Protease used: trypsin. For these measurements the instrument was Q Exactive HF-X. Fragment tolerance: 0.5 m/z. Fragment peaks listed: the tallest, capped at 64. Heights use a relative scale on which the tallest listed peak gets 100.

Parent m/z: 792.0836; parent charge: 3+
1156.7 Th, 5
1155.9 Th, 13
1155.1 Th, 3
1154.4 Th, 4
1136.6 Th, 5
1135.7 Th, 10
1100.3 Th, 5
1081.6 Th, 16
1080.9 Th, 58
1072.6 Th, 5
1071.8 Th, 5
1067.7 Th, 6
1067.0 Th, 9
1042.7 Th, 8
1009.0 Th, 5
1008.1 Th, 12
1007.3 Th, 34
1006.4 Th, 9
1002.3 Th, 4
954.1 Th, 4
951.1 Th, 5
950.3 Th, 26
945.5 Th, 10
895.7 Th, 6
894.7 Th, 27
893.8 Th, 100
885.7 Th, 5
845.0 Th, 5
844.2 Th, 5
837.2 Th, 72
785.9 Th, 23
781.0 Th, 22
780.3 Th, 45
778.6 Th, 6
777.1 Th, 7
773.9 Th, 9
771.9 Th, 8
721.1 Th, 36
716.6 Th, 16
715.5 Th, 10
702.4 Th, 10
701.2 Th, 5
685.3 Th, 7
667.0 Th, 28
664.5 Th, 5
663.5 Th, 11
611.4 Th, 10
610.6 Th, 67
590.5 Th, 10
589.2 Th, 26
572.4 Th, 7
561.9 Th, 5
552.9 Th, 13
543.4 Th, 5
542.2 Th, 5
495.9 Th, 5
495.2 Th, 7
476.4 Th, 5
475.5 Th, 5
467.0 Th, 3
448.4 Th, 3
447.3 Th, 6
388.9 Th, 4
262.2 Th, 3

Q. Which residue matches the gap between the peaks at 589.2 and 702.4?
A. The separation is 113.2, consistent with leucine or isoleucine (L/I) at residue mass 113.1.

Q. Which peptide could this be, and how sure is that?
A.
  EVFNVLLQVLDDGRITDSQGR	98%

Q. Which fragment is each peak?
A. y_4 447.3; y_6 +TD 663.5; y_7++ +I 388.9; y_10++ +DGR 552.9; y_11++ +D 610.6; y_12++ +L 667.0; y_13++ +V 716.6; y_14++ +Q 780.3; y_15++ +L 837.2; y_16++ +L 893.8; b_5 589.2; b_6 +L 702.4; b_9 +LQV 1042.7; b_10 +L 1155.9; b_5-NH3 572.4; y_6 isotope 664.5; b_10 isotope 1156.7

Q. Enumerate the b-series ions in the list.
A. b5, b6, b9 and b10.

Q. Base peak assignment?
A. It is y_16++ at m/z 893.8: the last 16 residues (LLQVLDDGRITDSQGR), charge 2+.

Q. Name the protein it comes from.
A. Chaperone protein ClpB (clpB, A0ABT6EWQ3, Candidatus Synechococcus), residues 706 to 726.